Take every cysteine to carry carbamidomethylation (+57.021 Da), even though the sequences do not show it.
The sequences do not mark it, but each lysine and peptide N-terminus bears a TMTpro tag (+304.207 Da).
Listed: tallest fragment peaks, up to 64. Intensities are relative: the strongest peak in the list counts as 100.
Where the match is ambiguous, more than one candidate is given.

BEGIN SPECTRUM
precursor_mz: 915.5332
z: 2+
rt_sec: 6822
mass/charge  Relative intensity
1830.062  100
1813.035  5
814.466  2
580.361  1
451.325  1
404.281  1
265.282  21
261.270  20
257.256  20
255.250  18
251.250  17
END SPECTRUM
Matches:
  VLANNSLSFEK, probability 0.90
Modifications: only the fixed ones
Molecular formula: C70[13C]14H138N16[15N]4O24
Calculated mass: 1829.0544 Da
Precursor mass error: -1.4 ppm
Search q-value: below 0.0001
Measured neutral mass: 1829.052 Da
Identified fragments: [(404.28, "b1"), (451.33, "y1"), (580.36, "y2"), (814.47, "y4"), (1830.06, "parent")]

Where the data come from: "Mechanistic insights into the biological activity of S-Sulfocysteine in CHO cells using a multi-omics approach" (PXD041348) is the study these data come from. The specimen is from Cricetulus griseus. The sample: run type: fraction series; strain: CHO-K1 GS; material: cells; extract: tryptic peptides, high pH reversed-phase fraction; fraction: fraction 4. The proteins were cleaved with trypsin. The mass spectrometer was timsTOF Pro.